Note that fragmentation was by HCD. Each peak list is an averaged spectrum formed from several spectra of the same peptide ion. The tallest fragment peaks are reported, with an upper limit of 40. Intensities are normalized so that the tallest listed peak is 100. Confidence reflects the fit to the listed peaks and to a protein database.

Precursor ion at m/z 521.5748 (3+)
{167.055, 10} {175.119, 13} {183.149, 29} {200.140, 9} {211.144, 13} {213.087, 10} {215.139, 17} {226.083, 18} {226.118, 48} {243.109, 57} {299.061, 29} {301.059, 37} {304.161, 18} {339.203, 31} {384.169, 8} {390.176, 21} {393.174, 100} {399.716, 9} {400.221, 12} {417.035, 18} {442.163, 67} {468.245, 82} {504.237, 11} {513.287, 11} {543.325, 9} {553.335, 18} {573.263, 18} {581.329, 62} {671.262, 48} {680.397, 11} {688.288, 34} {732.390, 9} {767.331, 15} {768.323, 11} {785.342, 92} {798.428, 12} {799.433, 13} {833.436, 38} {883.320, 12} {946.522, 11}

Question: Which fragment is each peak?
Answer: {"y1 +R": 175.119, "y2 +E": 304.161, "y4 +AE": 504.237, "y7 +PN(deam)S(ph)": 883.320, "y7^2": 442.163, "b2 +PQ": 226.118, "b3 +L": 339.203, "b4 +E": 468.245, "b5 +I": 581.329, "b6 +V": 680.397, "y5-H3PO4": 573.263, "y6-H3PO4": 688.288, "y7-H3PO4": 785.342, "y7-H3PO4^2": 393.174, "a5": 553.335, "internal PN(deam)": 213.087}

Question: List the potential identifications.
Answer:
- PQLEIVPN(deam)S(ph)AEER: 99%

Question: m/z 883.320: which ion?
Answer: The peak at m/z 883.320 is y7: the last 7 residues (PNSAEER), charge 1+.